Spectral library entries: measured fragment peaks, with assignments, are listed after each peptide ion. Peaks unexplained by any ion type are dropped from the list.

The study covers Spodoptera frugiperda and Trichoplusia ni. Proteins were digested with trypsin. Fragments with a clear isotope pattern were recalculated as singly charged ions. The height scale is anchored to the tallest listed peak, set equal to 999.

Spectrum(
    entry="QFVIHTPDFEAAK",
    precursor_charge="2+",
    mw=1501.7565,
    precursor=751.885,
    mzs=[120.08,129.10,130.09,147.11,218.15,239.11,248.14,251.15,258.12,276.13,289.19,357.19,358.17,375.20,418.23,470.27,489.20,499.24,560.24,565.30,607.34,608.32,631.27,708.39,726.40,759.36,777.38,860.41,878.43,921.45,997.48,1015.48,1128.57,1196.57,1227.64,1267.62,1268.59,1339.65],
    intensities=[94,130,93,232,178,123,270,56,148,378,177,214,123,521,55,100,60,139,67,277,62,162,57,57,115,227,982,51,685,106,216,999,384,324,250,101,143,55],
    assignment=["imm(F)","y1-H2O","y1-NH3","y1","y2","internal HT","a2","internal IH","b2-H2O","b2","y3","b3-H2O","b3-NH3","b3","y4","b4-H2O","internal PDFE","y9-H2O^2+","internal PDFEA","y5","b5-H2O","b5-NH3","internal PDFEAA","b6-H2O","b6","y7-H2O","y7","y8-H2O","y8","b8-NH3","y9-H2O","y9","y10","b10-H2O","y11","b11-H2O","b11-NH3","b12-NH3"]
)
Certainty: 99%

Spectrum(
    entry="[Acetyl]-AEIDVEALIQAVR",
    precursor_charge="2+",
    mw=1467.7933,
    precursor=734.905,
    mzs=[243.10,345.23,471.21,586.36,699.32,699.45,770.49,899.53,998.62,1113.62],
    intensities=[256,169,287,157,154,210,241,863,318,999],
    assignment=["b2","y3","b4","y5","b6","y6","y7","y8","y9","y10"]
)
Certainty: 99%

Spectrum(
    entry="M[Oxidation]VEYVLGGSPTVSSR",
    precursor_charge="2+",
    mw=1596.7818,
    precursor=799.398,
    mzs=[175.12,219.12,247.11,376.15,539.22,646.35,790.40,847.43,960.51,1059.57,1222.64,1351.69],
    intensities=[54,300,234,448,102,94,115,999,921,321,337,203],
    assignment=["y1","a2","b2","b3","b4","y6","y8","y9","y10","y11","y12","y13"]
)
Certainty: 99%

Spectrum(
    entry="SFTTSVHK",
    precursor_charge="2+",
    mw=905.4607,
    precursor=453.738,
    mzs=[120.08,129.10,130.09,147.11,207.11,221.13,235.11,237.13,249.12,266.16,284.17,318.14,324.17,327.68,336.16,383.24,425.21,470.27,553.31,571.32,654.36,655.35,672.37,801.43,819.44],
    intensities=[130,20,27,51,999,21,158,19,22,98,262,18,24,16,19,24,23,112,24,196,63,16,678,36,42],
    assignment=["imm(F)","y1-H2O","y1-NH3","y1","a2","internal FT-CO","b2","internal VH","internal FT","y2-H2O","y2","b3-H2O","internal SVH","y6-H2O^2+","b3","y3","internal TSVH","y4","y5-H2O","y5","y6-H2O","y6-NH3","y6","y7-H2O","y7"]
)
Certainty: 99%

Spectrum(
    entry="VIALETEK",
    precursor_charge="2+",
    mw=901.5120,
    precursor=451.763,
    mzs=[129.10,130.09,147.11,157.13,185.13,185.17,213.16,258.14,276.16,284.20,314.17,377.20,415.22,488.24,506.25,619.33,672.36,690.37,803.45],
    intensities=[58,25,81,62,98,645,179,44,70,28,46,153,23,28,120,156,48,999,192],
    assignment=["y1-H2O","y1-NH3","y1","internal IA-CO","internal IA","a2","b2","y2-H2O","y2","b3","internal ALE","y3","internal ALET","y4-H2O","y4","y5","y6-H2O","y6","y7"]
)
Certainty: 99%